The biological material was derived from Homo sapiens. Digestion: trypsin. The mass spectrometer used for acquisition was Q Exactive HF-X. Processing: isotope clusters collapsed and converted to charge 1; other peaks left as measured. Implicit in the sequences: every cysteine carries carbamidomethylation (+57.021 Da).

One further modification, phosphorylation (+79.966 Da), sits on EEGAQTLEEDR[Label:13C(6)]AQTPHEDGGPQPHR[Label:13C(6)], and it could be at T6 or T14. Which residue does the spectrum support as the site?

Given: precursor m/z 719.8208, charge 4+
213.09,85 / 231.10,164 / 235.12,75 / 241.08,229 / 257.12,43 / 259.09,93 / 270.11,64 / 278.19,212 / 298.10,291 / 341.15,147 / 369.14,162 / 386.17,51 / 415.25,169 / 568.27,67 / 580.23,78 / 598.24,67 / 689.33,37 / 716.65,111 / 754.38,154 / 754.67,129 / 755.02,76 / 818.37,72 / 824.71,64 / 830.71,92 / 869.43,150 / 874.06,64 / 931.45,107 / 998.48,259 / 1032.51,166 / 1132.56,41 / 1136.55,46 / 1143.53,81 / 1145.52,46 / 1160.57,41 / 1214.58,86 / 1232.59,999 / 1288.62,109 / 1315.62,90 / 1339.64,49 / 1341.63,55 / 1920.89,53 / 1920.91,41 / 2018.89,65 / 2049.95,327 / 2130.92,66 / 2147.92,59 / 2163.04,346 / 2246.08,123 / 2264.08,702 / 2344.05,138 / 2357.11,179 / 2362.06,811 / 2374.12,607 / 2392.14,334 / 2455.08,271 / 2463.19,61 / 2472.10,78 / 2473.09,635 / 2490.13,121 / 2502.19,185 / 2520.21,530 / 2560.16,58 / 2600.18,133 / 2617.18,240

The fragment evidence, y18^3+ at 716.65, y17 at 2018.89 and y18 at 2147.92, agrees with T14 but not with T6. EEGAQTLEEDR[Label:13C(6)]AQT[Phospho]PHEDGGPQPHR[Label:13C(6)], with T14 as the site.

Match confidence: fairly high
Could also be: EEGAQT[Phospho]LEEDR[Label:13C(6)]AQTPHEDGGPQPHR[Label:13C(6)], very low
Fragment annotation (top candidate): 415.25 (y3 +PHR[Label:13C(6)]); 869.43 (y8); 998.48 (y9 +E); 568.27 (y10^2+ +H); 1232.59 (y11 +P); 2018.89 (y17); 2147.92 (y18 +E); 716.65 (y18^3+); 2362.06 (y20 +TL); 2490.13 (y21 +Q); 830.71 (y21^3+); 259.09 (b2 +EE); 1214.58 (y11-18); 1315.62 (y12-98); 1920.91 (y17-98); 2049.95 (y18-98); 2130.92 (y18-17); 2163.04 (y19-98); 2264.08 (y20-98); 2344.05 (y20-18); 1132.56 (y20-98^2+); 2392.14 (y21-98); 2472.10 (y21-18); 2473.09 (y21-17); 2463.19 (y22-98); 2520.21 (y23-98); 2600.18 (y23-18); 241.08 (b2-18); 298.10 (b3-18); 369.14 (b4-18); 598.24 (b6-18); 231.10 (a2); 235.12 (internal PH); 257.12 (internal GAQ); 386.17 (internal EGAQ)